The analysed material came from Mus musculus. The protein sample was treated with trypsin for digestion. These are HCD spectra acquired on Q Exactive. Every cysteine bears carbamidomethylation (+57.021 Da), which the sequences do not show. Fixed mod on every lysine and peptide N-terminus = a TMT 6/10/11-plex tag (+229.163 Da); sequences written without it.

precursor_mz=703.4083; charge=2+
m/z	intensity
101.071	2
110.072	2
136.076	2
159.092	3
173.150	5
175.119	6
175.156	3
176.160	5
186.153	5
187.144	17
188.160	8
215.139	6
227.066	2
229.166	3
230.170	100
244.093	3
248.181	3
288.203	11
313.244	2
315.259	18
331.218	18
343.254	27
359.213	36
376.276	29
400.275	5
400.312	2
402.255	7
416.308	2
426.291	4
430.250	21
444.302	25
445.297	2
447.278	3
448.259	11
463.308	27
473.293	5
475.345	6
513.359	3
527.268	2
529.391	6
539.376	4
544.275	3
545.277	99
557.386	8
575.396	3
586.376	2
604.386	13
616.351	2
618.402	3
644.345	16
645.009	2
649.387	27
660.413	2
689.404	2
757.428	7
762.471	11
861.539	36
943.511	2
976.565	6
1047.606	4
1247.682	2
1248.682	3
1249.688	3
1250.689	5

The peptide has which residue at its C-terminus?
Lysine (K).

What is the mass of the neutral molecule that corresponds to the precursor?
Computed: 1404.802 Da. Method: (m/z − 1.00728) × 2.

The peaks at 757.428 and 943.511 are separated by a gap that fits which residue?
Taking the difference yields 186.083, in agreement with tryptophan (W), residue mass 186.079.

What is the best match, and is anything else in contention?
1. EAN[+0.9840]VIWSK | confident

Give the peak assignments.
159.09: imm(W), 230.17: intact tag, 331.22: a1, 359.21: b1, 376.28: y1, 402.26: a2, 430.25: b2, 445.30: y2-H2O, 463.31: y2, 527.27: b3-H2O, 545.28: b3, 616.35: a4, 644.35: b4, 649.39: y3, 757.43: b5, 762.47: y4, 861.54: y5, 943.51: b6, 976.57: y6, 1047.61: y7